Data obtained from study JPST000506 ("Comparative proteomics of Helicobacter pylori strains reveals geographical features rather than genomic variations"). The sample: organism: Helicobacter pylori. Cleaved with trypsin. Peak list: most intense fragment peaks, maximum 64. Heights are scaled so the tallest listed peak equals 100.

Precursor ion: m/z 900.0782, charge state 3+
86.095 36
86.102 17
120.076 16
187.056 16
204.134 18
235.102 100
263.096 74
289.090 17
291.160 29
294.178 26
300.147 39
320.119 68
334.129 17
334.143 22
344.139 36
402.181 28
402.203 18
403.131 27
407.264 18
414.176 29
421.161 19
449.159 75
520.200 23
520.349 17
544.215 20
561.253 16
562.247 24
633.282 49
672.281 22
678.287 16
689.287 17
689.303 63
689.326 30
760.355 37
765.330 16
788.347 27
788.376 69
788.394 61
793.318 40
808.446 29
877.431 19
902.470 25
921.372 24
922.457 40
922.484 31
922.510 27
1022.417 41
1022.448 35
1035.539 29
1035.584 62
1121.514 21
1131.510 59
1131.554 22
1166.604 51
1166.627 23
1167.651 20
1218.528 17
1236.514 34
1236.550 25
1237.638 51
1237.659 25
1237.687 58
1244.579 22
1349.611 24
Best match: (+57.02)-MGLC(+57.02)FQVLDDIIDVTQDEEESGK, 0.25; alternatively MGLC(+57.02)FQVLD(+57.02)DIIDVTQDEEESGK, 0.10; alternatively MGLC(+57.02)FQVLDD(+57.02)IIDVTQDEEESGK, 0.10; alternatively another sequence or form, 0.55
Same sequence; the site is what is uncertain.
Identified fragments (top candidate):
Imm-L/I 86.10
y2 204.13
y3 291.16
y4-H2O 402.20
y10++ 561.25
y6 678.29
y7 793.32
y8 921.37
y9 1022.42
b9 1121.51
b10-H2O 1218.53
y11 1236.51
b10 1236.55
b11 1349.61